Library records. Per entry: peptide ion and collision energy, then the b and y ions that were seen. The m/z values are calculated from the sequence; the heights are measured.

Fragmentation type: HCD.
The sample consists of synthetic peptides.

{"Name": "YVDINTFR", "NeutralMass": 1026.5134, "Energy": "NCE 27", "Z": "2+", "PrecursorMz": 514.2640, "masses": [175.119, 263.139, 322.187, 378.166, 423.235, 537.278, 650.362, 765.389, 864.457], "heights": [2, 20, 1, 12, 3, 16, 14, 100, 10], "label": ["y1", "b2", "y2", "b3", "y3", "y4", "y5", "y6", "y7"]}

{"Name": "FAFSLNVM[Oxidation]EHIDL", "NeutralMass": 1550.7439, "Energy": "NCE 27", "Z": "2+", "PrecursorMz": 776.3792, "masses": [132.102, 219.113, 247.129, 360.213, 366.181, 453.213, 497.272, 550.276, 566.297, 593.792, 596.776, 626.314, 653.318, 667.326, 680.340, 702.845, 710.832, 773.350, 779.409, 872.418, 986.461, 1055.487, 1099.545, 1186.577, 1192.546, 1333.646, 1404.683], "heights": [8, 100, 10, 4, 31, 17, 19, 13, 8, 4, 6, 18, 4, 34, 5, 4, 12, 56, 8, 36, 93, 8, 44, 82, 3, 40, 7], "label": ["y1", "b2", "y2", "y3", "b3", "b4", "y4", "y9^2", "b5", "y10^2", "b10^2", "y5", "b11^2", "y11^2", "b6", "y12^2", "b12^2", "y6", "b7", "y7", "y8", "b9", "y9", "y10", "b10", "y11", "y12"]}

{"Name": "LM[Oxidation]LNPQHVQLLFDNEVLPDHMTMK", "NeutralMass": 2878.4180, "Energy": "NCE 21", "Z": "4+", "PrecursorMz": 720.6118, "masses": [261.127, 374.211, 430.194, 488.254, 595.821, 798.064, 836.079, 840.432, 859.380, 873.773, 901.944, 904.954, 954.488, 965.974, 972.464], "heights": [50, 12, 25, 12, 12, 50, 38, 25, 62, 100, 12, 50, 12, 25, 12], "label": ["b2", "b3", "y7^2", "b4", "b10^2", "y20^3", "y21^3", "b14^2", "y7", "y22^3", "y15^2", "b15^2", "b16^2", "y16^2", "y8"]}

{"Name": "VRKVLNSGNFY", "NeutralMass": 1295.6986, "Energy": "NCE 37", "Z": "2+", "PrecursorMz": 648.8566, "masses": [182.081, 256.177, 329.150, 355.737, 384.272, 399.253, 427.764, 483.340, 484.785, 558.320, 596.424, 710.467, 797.499, 854.521, 968.564], "heights": [40, 15, 38, 4, 23, 6, 11, 25, 26, 8, 25, 42, 6, 32, 100], "label": ["y1", "b2", "y2", "b6^2", "b3", "b7^2", "b8^2", "b4", "b9^2", "b10^2", "b5", "b6", "b7", "b8", "b9"]}

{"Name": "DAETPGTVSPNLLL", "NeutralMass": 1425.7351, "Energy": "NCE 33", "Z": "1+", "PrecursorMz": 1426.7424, "masses": [187.071, 245.186, 316.114, 358.270, 417.162, 514.214, 569.366, 571.236, 656.398, 672.284, 771.352, 856.514, 858.384, 1010.588, 1111.636, 1182.564], "heights": [11, 6, 20, 5, 32, 6, 100, 6, 43, 19, 27, 2, 20, 75, 6, 7], "label": ["b2", "y2", "b3", "y3", "b4", "b5", "y5", "b6", "y6", "b7", "b8", "y8", "b9", "y10", "y11", "b12"]}

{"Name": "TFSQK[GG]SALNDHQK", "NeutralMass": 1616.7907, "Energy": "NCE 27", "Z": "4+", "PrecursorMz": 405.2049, "masses": [147.113, 206.619, 249.123, 264.132, 275.171, 321.154, 336.155, 377.696, 412.230, 413.214, 428.221, 456.730, 457.232, 464.214, 506.255, 527.257, 577.799, 641.300, 641.829, 685.345, 754.384, 825.421, 912.453], "heights": [17, 8, 49, 4, 18, 11, 8, 43, 44, 38, 3, 71, 67, 7, 12, 35, 32, 100, 6, 6, 39, 16, 20], "label": ["y1", "y3^2", "b2", "y4^2", "y2", "y5^2", "b3", "y6^2", "y3", "y7^2", "y10^3", "y8^2", "y11^3", "b4", "y12^3", "y4", "y9^2", "y5", "y10^2", "y11^2", "y6", "y7", "y8"]}